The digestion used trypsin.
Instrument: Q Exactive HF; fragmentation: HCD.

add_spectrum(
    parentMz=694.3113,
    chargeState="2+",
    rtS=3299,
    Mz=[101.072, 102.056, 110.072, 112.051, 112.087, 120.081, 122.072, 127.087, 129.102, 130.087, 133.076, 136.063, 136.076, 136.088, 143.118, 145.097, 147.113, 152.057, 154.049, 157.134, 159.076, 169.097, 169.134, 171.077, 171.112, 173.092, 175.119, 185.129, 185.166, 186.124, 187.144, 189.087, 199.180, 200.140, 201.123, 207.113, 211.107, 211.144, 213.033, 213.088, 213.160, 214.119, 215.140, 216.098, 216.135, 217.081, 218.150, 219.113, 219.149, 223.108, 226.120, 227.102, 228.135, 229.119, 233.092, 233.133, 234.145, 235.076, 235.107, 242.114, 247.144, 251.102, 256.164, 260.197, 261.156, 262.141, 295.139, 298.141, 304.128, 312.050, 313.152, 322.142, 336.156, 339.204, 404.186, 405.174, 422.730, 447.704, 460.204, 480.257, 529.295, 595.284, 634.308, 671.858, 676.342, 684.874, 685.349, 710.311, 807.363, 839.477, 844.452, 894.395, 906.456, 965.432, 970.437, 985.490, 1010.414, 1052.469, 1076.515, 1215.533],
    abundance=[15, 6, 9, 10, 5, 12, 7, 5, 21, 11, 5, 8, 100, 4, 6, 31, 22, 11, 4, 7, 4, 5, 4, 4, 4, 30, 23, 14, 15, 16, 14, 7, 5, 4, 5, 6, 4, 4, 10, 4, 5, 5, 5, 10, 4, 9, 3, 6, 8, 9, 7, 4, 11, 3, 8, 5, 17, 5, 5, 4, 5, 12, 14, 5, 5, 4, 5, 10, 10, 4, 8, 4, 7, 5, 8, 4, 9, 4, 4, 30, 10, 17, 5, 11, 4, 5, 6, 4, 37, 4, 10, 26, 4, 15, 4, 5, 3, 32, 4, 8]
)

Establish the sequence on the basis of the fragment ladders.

Precursor m/z 694.3113 at 2+ works out to 1386.608 Da neutral mass.

y-ion ladder, read starting at the C-terminus, from H2O plus a proton (19.018):
y1 175.119: +156.101 = R
y 480.257: +305.138 = a gap that this step does not resolve
y 595.284: +115.027 = D
y 710.311: +115.027 = D
y 807.363: +97.052 = P
y 894.395: +87.032 = S
y 965.432: +71.037 = A
y 1052.469: +87.037 = S
y 1215.533: +163.064 = Y
MH+ - last y ion: 172.08 = perhaps A + T (order unknown)

b ions read from the N-terminal end; the starting point is a proton (1.007):
b2 173.092: +172.085 = perhaps A + T (order unknown)
b3 336.156: +163.064 = Y

Reading, N- to C-terminus: {172.085}YSASPDD{305.138}R (unresolved stretches are given as masses).

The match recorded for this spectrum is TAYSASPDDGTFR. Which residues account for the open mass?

TA accounts for the 172.085 gap (calc. 172.085).
GTF accounts for the 305.138 gap (calc. 305.138).
The whole peptide comes to 1386.605 Da, against 1386.608 measured.

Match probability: 0.99
Peak assignments:
y1 175.119
y4 480.257
y5 595.284
y6 710.311
y7 807.363
y7++ 404.186
y8 894.395
y8++ 447.704
y9 965.432
y10 1052.469
y11 1215.533
b2 173.092
b3 336.156
b4-H2O 405.174
a2 145.097
int AYS-H2O 304.128
int AYS 322.142
imm R-NH3 112.087
imm F 120.081
imm Y 136.076